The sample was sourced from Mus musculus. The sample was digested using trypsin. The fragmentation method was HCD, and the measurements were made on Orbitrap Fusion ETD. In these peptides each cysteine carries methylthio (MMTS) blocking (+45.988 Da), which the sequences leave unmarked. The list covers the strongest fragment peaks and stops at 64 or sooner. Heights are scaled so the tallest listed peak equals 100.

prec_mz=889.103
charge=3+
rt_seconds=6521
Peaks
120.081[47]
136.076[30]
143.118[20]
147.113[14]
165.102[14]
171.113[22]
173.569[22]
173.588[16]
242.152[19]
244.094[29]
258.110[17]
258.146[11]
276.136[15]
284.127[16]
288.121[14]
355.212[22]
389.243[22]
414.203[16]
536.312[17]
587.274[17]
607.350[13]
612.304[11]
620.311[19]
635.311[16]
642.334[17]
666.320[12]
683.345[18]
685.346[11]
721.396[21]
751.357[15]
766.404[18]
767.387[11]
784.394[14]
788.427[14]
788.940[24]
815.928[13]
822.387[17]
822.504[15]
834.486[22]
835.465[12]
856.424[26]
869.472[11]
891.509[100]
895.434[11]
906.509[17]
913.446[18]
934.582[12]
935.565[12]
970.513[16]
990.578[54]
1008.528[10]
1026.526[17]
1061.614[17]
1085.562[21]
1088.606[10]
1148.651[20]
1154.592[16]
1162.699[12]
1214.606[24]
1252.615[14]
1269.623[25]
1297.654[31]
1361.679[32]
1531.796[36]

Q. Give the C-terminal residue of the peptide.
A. Lysine [K].

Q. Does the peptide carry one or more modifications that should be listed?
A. No.

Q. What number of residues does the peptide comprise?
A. A total of 25 residues.

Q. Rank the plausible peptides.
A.
* AVENPTATEIQDVCSAVGLNAFLEK - 99%

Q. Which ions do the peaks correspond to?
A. 147.113 -> y1 +K | 389.243 -> y3 +LE | 536.312 -> y4 +F | 607.350 -> y5 +A | 721.396 -> y6 +N | 834.486 -> y7 +L | 891.509 -> y8 +G | 990.578 -> y9 +V | 1061.614 -> y10 +A | 1148.651 -> y11 +S | 1297.654 -> y12 +C | 171.113 -> b2 +AV | 414.203 -> b4 +EN | 612.304 -> b6 +PT | 683.345 -> b7 +A | 784.394 -> b8 +T | 913.446 -> b9 +E | 1026.526 -> b10 +I | 1154.592 -> b11 +Q | 1269.623 -> b12 +D | 258.146 -> y2-H2O | 666.320 -> b7-NH3 | 895.434 -> b9-H2O | 1008.528 -> b10-H2O | 143.118 -> a2 | 242.152 -> internal-IQ | 244.094 -> internal-EN | 120.081 -> F immonium

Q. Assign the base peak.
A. Ion: y8. m/z: 891.509. Corresponds to the last 8 residues (GLNAFLEK), charge 1+.

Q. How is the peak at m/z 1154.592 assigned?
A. The ion observed at m/z 1154.592 is b11. It represents the first 11 residues (AVENPTATEIQ), charge 1+.